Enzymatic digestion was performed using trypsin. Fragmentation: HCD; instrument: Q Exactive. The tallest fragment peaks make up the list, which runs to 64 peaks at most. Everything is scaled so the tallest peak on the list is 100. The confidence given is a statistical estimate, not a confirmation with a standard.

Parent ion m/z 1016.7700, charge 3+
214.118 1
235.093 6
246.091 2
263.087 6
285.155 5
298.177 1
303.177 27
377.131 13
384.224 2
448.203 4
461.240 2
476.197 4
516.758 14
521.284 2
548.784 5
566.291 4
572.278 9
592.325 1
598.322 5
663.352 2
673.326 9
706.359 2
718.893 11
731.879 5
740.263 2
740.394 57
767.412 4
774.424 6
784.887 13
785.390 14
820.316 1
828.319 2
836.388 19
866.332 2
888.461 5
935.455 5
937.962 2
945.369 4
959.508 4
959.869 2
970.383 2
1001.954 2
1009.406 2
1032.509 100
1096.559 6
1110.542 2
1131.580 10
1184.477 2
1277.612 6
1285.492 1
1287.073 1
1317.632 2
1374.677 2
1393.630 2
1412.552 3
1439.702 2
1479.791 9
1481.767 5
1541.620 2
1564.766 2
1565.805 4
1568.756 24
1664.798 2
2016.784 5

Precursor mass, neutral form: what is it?
The calculation (m/z − 1.00728) × 3 returns 3047.288 Da.

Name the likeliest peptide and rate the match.
1. MMNVENNDVHQC[Carbamidomethyl]SDGWVPVYTGPDQR [firm, 99%]

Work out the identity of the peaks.
303.177 → y2
572.278 → y5
673.326 → y6
836.388 → y7
935.455 → y8
1032.509 → y9
516.758 → y9(2+)
1131.580 → y10
566.291 → y10(2+)
1374.677 → y12
263.087 → b2
377.131 → b3
476.197 → b4
1184.477 → b10
866.332 → b15(2+)
2016.784 → b17
235.093 → a2
448.203 → a4
214.118 → int(NV)
246.091 → int(MN)
461.240 → int(PVYT)

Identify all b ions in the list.
b2, b3, b4, b10, b15 and b17.